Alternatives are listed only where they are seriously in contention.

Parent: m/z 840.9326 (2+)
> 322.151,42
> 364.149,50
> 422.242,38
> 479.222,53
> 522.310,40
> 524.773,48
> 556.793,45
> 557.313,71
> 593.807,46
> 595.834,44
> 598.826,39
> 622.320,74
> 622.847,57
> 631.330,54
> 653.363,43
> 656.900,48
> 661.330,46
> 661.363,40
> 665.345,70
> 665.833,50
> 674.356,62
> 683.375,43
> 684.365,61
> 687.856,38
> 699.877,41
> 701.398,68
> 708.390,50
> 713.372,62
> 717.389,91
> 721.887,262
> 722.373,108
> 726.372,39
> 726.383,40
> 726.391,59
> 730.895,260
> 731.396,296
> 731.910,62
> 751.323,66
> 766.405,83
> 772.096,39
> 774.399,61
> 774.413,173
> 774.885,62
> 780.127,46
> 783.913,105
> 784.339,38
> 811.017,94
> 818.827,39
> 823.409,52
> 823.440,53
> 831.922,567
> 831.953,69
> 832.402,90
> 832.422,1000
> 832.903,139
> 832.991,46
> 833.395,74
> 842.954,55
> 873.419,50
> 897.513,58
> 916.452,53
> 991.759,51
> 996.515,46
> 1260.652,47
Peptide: QTQKSKPVFSESLSD 99%
Formula: C72H117N19O27
Monoisotopic mass: 1679.8366 Da
Explained intensity: 58%
Protein: Mitochondrial import inner membrane translocase subunit Tim8 A (Timm8a1, Q9WVA2)
Position in protein: 83-97
Order not shown by the fragments: Q1-T2, Q3-K6, P7-V8, F9-E11
Marked peaks:
784.339,y(7)
726.372,y(13)^2+
701.398,b(6)
897.513,b(8)
1260.652,b(11)
674.356,b(12)^2+
730.895,b(13)^2+
774.413,b(14)^2+
683.375,b(6)-H2O
684.365,b(6)-NH3
557.313,b(10)-H2O^2+
622.320,b(11)-NH3^2+
665.345,b(12)-H2O^2+
665.833,b(12)-NH3^2+
721.887,b(13)-H2O^2+
722.373,b(13)-NH3^2+
831.922,precursor-H2O^2+
832.422,precursor-NH3^2+
364.149,internal FSE
731.396,b(13)^2+ 13C

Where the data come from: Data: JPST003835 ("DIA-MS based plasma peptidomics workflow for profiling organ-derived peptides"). The sample was sourced from Mus musculus. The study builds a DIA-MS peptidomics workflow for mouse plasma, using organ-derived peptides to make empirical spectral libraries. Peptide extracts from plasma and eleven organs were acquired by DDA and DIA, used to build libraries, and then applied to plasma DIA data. Endogenous peptide extraction from mouse plasma (6 µL equivalent) and organs (400 µg equivalent); timsTOF HT LC-MS with DDA and DIA acquisition; some liver DDA runs compare precursor charge ranges 1-5 and 2-5. Conditions of this sample: material: liver; extract: endogenous peptide extract. Prep note: protease digestion skipped. Spectra from timsTOF HT.